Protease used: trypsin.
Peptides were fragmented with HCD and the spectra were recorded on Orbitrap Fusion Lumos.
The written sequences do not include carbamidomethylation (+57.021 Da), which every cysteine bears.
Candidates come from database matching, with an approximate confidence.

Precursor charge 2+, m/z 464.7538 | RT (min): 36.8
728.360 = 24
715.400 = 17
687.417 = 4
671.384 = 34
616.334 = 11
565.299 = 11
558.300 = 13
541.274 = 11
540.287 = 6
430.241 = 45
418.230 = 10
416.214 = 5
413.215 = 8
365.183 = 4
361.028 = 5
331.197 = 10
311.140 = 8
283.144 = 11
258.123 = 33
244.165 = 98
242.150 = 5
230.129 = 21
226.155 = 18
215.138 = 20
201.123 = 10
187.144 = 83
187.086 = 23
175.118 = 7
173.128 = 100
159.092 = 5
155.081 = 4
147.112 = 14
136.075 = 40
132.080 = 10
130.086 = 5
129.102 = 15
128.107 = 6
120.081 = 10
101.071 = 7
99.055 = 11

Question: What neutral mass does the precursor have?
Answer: 927.493 Da; that is (m/z − 1.00728) times 2.

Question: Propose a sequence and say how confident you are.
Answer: {"AWLQPTGR": "99%"}

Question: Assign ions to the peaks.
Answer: 175.118 -> y1, 430.241 -> y4, 558.300 -> y5, 671.384 -> y6, 258.123 -> b2, 413.215 -> y4-17, 540.287 -> y5-18, 541.274 -> y5-17, 230.129 -> a2, 101.071 -> imm. Q, 159.092 -> imm. W

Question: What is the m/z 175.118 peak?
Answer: Ion y1 is the peak at m/z 175.118: the last residue (R), charge 1+.

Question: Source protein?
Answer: Probable cysteine--tRNA ligase, mitochondrial (CARS2, Q9HA77), residues 41 to 48.

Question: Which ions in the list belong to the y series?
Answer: y1, y4, y5 and y6.